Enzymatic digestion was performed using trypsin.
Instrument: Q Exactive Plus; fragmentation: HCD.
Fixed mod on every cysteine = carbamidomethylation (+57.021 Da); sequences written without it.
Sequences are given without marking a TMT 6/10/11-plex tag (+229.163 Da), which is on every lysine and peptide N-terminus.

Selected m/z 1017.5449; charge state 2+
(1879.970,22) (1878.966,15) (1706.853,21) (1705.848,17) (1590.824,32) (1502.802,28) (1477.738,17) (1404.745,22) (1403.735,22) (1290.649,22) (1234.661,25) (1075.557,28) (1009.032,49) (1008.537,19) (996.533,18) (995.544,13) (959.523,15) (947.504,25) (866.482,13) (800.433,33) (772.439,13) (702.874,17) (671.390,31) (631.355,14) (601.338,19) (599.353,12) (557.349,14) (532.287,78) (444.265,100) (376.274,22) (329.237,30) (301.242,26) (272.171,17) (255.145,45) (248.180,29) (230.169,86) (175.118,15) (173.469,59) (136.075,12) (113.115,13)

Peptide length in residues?
15 residues long.

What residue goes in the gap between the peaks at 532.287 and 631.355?
A difference of 99.068 is observed; it matches valine (V), residue mass 99.068.

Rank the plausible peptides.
{"VDLNEFQTNLVPYPR": "confident"}

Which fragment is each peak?
136.08,Imm-Y
175.12,y(1)
230.17,tag ion
255.15,y(2)-17
272.17,y(2)
301.24,a(1)
329.24,b(1)
444.27,b(2)
532.29,y(4)
557.35,b(3)
631.36,y(5)
671.39,b(4)
772.44,a(5)
800.43,b(5)
947.50,b(6)
959.52,y(8)
1008.54,prec-18^2
1009.03,prec-17^2
1075.56,b(7)
1234.66,y(10)
1290.65,b(9)
1403.74,b(10)
1404.75,b(10) isotope
1477.74,y(12)
1502.80,b(11)
1590.82,y(13)
1705.85,y(14)
1706.85,y(14) isotope